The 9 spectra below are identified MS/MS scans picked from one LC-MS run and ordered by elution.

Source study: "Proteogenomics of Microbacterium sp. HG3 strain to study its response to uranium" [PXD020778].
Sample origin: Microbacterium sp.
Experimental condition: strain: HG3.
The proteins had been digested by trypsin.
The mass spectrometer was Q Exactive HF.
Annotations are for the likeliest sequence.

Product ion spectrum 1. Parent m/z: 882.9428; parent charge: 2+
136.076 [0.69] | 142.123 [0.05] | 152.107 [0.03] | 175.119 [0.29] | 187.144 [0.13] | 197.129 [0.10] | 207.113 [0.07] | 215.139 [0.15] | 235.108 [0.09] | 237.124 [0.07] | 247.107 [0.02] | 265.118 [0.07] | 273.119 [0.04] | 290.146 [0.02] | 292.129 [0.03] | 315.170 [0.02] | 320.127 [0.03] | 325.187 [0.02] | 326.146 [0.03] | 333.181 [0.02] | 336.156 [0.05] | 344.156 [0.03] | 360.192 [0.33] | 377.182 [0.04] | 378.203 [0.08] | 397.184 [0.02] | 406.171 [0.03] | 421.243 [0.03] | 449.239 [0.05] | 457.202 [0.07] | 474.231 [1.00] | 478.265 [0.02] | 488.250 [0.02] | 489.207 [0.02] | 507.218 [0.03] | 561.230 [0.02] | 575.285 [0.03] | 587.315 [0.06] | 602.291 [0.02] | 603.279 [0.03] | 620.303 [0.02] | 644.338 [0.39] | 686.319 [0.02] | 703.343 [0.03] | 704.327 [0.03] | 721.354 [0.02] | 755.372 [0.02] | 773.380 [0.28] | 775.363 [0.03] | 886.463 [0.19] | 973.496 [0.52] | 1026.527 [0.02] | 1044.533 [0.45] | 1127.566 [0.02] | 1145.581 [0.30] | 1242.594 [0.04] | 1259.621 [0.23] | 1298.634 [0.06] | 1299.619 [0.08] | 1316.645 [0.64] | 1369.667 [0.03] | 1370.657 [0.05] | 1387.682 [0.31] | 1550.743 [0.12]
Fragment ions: y4 (474.231), Imm-Y (136.076), y13 (1316.645), y9 (973.496), y10 (1044.533), y6 (644.338), b3-H2O (360.192), y14 (1387.682), y11 (1145.581), y1 (175.119), y7 (773.380), y12 (1259.621), y8 (886.463), b2 (215.139), a2 (187.144), y15 (1550.743), b2-H2O (197.129), YA internal (235.108), y13-NH3 (1299.619), b3 (378.203), y4-NH3 (457.202), YA-CO internal (207.113), TY-CO internal (237.124), TY internal (265.118), y5 (587.315), y13-H2O (1298.634), y14-NH3 (1370.657), TYA internal (336.156), b4 (449.239), y2-NH3 (273.119), y12-NH3 (1242.594), y3 (377.182), AGNT internal (344.156), a4 (421.243), YAGN internal (406.171), b6-NH3 (603.279), b8-NH3 (775.363), b7-NH3 (704.327), y14-H2O (1369.667), b7-H2O (703.343), YAG internal (292.129), b6 (620.303), y11-H2O (1127.566), b7 (721.354), b5-H2O (488.250), TY-H2O internal (247.107), y2 (290.146), y10-H2O (1026.527), b6-H2O (602.291), y7-H2O (755.372)
Rank 1: LTYAGNTASLEGLPSDR
Confidence: almost certain
Chemical formula: C75H121N21O28
Calculated monoisotopic mass: 1763.8690 Da
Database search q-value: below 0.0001

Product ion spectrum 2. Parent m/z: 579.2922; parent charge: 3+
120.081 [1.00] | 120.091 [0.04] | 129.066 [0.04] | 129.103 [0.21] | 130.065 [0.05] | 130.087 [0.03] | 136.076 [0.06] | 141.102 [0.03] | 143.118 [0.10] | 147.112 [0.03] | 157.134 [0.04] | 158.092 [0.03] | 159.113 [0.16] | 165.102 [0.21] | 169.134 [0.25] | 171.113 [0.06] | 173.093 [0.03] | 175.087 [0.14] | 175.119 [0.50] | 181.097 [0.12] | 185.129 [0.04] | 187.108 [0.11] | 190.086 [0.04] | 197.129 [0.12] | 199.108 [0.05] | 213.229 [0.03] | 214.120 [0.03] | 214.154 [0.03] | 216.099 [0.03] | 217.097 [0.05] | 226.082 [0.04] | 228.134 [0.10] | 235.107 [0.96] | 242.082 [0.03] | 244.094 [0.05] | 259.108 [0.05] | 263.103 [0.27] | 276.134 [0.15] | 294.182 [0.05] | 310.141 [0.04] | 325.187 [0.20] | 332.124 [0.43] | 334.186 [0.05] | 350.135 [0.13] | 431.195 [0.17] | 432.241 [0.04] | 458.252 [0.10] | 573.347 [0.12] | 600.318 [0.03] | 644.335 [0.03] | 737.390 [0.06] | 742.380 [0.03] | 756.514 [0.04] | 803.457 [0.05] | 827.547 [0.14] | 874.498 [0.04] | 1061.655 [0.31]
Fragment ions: Imm-F (120.081), a2 (235.107), y1 (175.119), b3-H2O (332.124), b2 (263.103), b4-H2O (431.195), SV-CO internal (159.113), b3 (350.135), y4 (573.347), SV internal (187.108), y8++ (458.252), VA-CO internal (143.118), GVA internal (228.134), VA internal (171.113), y14++ (737.390), y6-NH3 (742.380), y12++ (644.335), y1-NH3 (158.092)
Rank 1: DFSVVGTDGVADELRR
Confidence: highly likely
Chemical formula: C73H118N22O27
Calculated monoisotopic mass: 1734.8537 Da
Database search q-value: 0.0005

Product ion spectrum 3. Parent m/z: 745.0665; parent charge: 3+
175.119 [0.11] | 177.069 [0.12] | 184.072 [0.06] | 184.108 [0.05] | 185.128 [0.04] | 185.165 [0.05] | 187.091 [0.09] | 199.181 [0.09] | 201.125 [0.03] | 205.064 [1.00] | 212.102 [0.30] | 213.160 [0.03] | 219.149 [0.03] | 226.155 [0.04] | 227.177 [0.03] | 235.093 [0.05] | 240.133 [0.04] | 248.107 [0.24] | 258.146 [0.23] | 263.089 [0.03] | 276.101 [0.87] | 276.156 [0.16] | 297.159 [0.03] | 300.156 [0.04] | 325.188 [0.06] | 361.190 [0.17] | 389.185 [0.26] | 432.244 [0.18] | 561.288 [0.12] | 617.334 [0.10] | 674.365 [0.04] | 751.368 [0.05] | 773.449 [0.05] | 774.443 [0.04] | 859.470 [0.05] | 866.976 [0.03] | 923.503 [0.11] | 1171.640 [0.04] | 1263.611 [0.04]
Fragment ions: b2 (205.064), b3 (276.101), b3-CH4SO (212.102), b4 (389.185), a3 (248.107), y2-H2O (258.146), y4 (432.244), a4 (361.190), y2 (276.156), y5 (561.288), a2 (177.069), II-CO internal (199.181), b4-CH4SO (325.188), VI-CO internal (185.165), y7 (773.449), AI internal (185.128), IEG internal (300.156), y6 (674.365), II internal (227.177), VI internal (213.160), IS internal (201.125)
Rank 1: M(ox)GAIISYEPNRVIVIEGVEK
Confidence: highly likely
Chemical formula: C99H165N25O31S
Calculated monoisotopic mass: 2232.1824 Da
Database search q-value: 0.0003
Source protein: UDP-N-acetylglucosamine 1-carboxyvinyltransferase (murA, A0ACD4B1I0)

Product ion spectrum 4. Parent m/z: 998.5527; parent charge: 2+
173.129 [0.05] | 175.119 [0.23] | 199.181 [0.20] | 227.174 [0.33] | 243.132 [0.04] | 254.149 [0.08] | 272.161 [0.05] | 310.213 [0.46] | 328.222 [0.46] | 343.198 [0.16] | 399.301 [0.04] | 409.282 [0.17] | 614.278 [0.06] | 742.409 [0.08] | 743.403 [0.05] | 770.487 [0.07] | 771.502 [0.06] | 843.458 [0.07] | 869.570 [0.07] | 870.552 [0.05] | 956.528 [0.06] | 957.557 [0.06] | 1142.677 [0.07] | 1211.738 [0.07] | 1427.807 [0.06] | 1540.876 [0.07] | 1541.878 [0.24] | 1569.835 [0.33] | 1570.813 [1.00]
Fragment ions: b3-H2O (310.213), b3 (328.222), y14 (1569.835), b2 (227.174), y1 (175.119), a2 (199.181), b4-H2O (409.282), y6 (742.409), y7 (843.458), y8 (956.528), PTDDGK internal (614.278), EL internal (243.132)
Rank 1: LLTVPTDDGKLTPELIDR
Confidence: highly likely
Chemical formula: C88H150N22O30
Calculated monoisotopic mass: 1995.0888 Da
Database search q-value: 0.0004

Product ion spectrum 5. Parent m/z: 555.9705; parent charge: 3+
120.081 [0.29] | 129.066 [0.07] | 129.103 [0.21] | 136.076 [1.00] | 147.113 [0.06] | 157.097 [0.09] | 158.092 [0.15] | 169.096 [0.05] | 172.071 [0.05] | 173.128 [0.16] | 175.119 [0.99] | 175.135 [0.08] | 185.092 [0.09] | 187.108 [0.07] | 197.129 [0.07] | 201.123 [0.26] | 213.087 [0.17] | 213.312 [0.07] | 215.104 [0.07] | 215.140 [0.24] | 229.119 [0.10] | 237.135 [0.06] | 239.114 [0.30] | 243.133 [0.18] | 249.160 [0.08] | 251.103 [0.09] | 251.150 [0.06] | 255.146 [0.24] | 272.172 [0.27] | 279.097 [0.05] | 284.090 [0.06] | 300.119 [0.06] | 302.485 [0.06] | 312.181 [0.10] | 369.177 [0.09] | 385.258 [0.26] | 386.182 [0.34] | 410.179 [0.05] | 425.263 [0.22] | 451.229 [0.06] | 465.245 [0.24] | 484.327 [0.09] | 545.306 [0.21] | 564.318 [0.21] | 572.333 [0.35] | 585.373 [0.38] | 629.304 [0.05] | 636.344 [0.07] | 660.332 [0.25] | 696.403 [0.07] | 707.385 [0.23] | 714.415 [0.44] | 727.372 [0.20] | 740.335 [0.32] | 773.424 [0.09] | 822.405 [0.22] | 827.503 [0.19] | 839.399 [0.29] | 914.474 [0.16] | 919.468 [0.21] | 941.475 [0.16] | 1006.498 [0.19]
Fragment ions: y1 (175.119), y6 (714.415), y5 (585.373), b3 (386.182), b6 (740.335), b2 (239.114), Imm-F (120.081), b7 (839.399), y2 (272.172), y3 (385.258), y2-NH3 (255.146), y7 (827.503), y1-NH3 (158.092), y4 (484.327), y6-H2O (696.403)
Rank 1: THFPEQVLETVIPR
Confidence: almost certain
Chemical formula: C76H120N20O22
Calculated monoisotopic mass: 1664.8886 Da
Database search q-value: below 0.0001

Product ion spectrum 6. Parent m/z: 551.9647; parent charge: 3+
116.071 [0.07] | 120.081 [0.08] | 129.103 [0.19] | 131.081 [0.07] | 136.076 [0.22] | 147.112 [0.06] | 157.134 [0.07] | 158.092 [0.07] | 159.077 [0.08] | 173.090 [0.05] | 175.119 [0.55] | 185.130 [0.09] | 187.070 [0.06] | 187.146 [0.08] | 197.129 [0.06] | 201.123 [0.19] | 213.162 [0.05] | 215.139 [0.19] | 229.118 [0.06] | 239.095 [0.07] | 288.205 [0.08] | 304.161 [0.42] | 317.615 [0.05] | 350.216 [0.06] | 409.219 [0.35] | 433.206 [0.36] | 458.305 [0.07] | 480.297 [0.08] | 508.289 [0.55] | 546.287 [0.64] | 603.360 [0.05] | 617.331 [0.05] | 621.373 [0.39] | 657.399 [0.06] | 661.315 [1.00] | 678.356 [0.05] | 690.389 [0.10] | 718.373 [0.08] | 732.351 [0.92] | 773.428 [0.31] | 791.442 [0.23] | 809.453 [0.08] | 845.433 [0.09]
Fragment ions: y5 (661.315), y6 (732.351), y4 (546.287), b5 (508.289), y1 (175.119), y2 (304.161), b6 (621.373), y3 (433.206), b4 (409.219), b8-H2O (791.442), LS internal (201.123), TL internal (215.139), b7-H2O (690.389), AL internal (185.130), y7 (845.433), b2 (159.077), b8 (809.453), a5 (480.297), TL-CO internal (187.146), AL-CO internal (157.134), a2 (131.081), y1-NH3 (158.092), AD internal (187.070), TL-H2O internal (197.129), LHV internal (350.216), DL internal (229.118), b6-H2O (603.360)
Rank 1: SALHVLSTLADLEER
Confidence: almost certain
Chemical formula: C71H120N20O25
Calculated monoisotopic mass: 1652.8733 Da
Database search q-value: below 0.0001

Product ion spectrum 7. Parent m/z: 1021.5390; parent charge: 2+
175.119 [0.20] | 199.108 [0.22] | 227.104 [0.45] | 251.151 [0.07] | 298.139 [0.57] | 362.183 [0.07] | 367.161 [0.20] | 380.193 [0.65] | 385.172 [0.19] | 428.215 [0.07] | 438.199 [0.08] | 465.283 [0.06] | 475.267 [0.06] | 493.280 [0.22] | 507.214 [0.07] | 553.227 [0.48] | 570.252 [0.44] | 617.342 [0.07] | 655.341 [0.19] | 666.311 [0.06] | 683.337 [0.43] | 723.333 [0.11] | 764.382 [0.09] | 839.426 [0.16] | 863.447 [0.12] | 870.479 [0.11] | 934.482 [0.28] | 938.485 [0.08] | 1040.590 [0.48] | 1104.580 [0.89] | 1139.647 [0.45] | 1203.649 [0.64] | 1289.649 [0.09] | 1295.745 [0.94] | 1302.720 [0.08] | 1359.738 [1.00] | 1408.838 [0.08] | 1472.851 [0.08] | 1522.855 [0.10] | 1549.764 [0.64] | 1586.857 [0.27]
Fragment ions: y14 (1359.738), y14-CH4SO (1295.745), y11 (1104.580), y12 (1203.649), b3 (298.139), b6-NH3 (553.227), y11-CH4SO (1040.590), b2 (227.104), y12-CH4SO (1139.647), b6 (570.252), b7 (683.337), y9 (934.482), y16 (1586.857), a2 (199.108), b4-H2O (367.161), y1 (175.119), a7 (655.341), b4 (385.172), b9 (839.426), y8 (863.447), y9-CH4SO (870.479), b8-NH3 (723.333), y7 (764.382), y13 (1302.720), b10 (938.485), y15 (1472.851), y15-CH4SO (1408.838), b5-H2O (438.199), y6 (617.342), b7-NH3 (666.311)
Rank 1: PEASANIGVVGLAVM(ox)GSNLAR
Confidence: almost certain
Chemical formula: C86H148N26O29S
Calculated monoisotopic mass: 2041.0626 Da
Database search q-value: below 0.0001

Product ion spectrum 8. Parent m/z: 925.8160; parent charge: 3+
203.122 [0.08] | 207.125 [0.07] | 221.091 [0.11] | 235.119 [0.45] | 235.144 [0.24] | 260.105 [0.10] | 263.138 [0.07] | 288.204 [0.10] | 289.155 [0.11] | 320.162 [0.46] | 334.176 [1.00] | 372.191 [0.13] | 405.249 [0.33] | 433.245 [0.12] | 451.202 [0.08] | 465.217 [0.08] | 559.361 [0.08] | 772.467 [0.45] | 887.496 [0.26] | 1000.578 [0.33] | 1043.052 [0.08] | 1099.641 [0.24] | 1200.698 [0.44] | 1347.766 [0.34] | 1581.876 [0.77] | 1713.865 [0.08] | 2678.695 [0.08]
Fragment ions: b3 (334.176), y14 (1581.876), GYV internal (320.162), PH internal (235.119), y7 (772.467), y11 (1200.698), y12 (1347.766), y9 (1000.578), a4 (405.249), y8 (887.496), YV-CO internal (235.144), y10 (1099.641), NSGL internal (372.191), b4 (433.245), GY internal (221.091), MQ internal (260.105), y2 (288.204), y5 (559.361), GYVM internal (451.202), YV internal (263.138), PH-CO internal (207.125)
Rank 1: IGYVMQNSGLMPHFTVIDNVATVLR
Confidence: highly likely
Chemical formula: C124H199N33O35S2
Calculated monoisotopic mass: 2774.4248 Da
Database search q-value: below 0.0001

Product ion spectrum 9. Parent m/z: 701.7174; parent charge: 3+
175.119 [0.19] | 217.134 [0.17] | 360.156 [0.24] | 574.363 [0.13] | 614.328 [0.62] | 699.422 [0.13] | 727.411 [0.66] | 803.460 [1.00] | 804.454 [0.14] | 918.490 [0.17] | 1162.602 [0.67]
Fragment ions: y6 (803.460), y9 (1162.602), b7 (727.411), b6 (614.328), PFD internal (360.156), y1 (175.119), y7 (918.490), a7 (699.422)
Rank 1: RVDTAAILTPFDPVVWFR
Confidence: highly likely
Chemical formula: C100H151N25O25
Calculated monoisotopic mass: 2102.1313 Da
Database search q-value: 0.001